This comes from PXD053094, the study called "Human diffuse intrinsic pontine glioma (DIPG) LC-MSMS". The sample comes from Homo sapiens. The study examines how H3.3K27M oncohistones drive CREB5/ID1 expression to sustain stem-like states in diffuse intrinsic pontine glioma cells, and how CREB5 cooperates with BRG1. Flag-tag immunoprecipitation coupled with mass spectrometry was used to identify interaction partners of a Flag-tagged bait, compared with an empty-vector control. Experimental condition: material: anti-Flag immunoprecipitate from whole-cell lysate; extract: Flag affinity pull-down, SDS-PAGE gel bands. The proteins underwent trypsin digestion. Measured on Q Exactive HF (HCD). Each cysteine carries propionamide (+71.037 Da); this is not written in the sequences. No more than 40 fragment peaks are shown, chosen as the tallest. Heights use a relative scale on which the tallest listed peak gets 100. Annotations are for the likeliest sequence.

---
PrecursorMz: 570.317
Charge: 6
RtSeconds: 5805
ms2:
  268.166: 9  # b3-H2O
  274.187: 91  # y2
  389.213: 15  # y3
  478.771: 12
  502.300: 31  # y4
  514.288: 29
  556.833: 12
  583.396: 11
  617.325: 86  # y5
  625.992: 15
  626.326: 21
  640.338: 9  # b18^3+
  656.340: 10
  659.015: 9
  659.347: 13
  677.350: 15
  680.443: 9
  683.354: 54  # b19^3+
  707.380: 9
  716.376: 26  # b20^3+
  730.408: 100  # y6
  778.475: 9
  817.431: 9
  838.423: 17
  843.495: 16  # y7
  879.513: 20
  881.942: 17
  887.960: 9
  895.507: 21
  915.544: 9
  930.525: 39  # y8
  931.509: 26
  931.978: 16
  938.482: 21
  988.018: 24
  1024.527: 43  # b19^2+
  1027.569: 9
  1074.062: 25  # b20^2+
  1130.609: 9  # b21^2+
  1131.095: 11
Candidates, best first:
1. ATISPLHLAAYHGHHQALEVLVQSLLDLDVR: 90%
Modified residues: none
Elemental formula: C154H246N44O44
Bonds covered: 11 of 30
Source protein: Serine/threonine-protein phosphatase 6 regulatory ankyrin repeat subunit A (ANKRD28, O15084)
Protein's organism: Homo sapiens
Neutral mass: 3415.858 Da
Residues whose order the peaks leave open: A1-L18, V22-Q23, V30-R31